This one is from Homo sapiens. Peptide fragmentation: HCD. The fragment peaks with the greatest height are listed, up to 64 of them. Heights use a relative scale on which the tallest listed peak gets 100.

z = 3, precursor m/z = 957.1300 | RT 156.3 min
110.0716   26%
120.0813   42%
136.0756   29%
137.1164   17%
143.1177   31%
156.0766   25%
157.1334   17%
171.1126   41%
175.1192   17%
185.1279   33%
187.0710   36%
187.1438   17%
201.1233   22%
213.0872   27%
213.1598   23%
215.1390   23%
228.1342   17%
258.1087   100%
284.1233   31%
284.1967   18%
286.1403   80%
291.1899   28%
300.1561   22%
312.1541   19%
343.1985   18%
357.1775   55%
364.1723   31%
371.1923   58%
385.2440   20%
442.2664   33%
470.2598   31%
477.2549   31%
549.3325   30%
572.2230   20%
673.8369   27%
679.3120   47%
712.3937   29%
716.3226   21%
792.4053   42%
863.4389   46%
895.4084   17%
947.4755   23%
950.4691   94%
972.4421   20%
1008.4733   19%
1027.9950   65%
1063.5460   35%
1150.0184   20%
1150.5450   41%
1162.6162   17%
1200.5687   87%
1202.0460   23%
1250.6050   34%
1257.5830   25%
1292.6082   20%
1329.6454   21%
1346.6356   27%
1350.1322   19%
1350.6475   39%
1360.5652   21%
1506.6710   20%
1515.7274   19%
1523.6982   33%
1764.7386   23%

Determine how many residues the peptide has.
It has 28 residues.

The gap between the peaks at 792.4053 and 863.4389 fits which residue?
The two peaks differ by 71.0336; this matches alanine (A), residue mass 71.0371.

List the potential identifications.
* VADALTNAVAHVDDMPN(+0.98)ALSALSDLHAH - 99%

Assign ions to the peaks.
y1+ 156.0766, y3+ 364.1723, y4+ 477.2549, y6+ 679.3120, y7+ 792.4053, y8+ 863.4389, y9+ 950.4691, y13++ 673.8369, y18++ 972.4421, y23++ 1200.5687, y25++ 1292.6082, y26++ 1350.1322, b2+ 171.1126, b3+ 286.1403, b4+ 357.1775, b5+ 470.2598, b11+ 1063.5460, b12+ 1162.6162, b15+ 1523.6982, y13-NH3+ 1329.6454, b15-NH3+ 1506.6710, b18-NH3++ 895.4084, a2+ 143.1177, a5+ 442.2664, internal AL-CO 157.1334, internal AL 185.1279, internal AD 187.0710, internal LT-CO 187.1438, internal LS 201.1233, internal PN(+0.98) 213.0872, internal LT 215.1390, internal ADA 258.1087, internal PN(+0.98)A 284.1233, internal DAL 300.1561, internal ALSA 343.1985, internal ADAL 371.1923, internal LSAL 385.2440, imm. H 110.0716

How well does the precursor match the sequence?
Expected m/z 957.1310; deviation -1.1 ppm.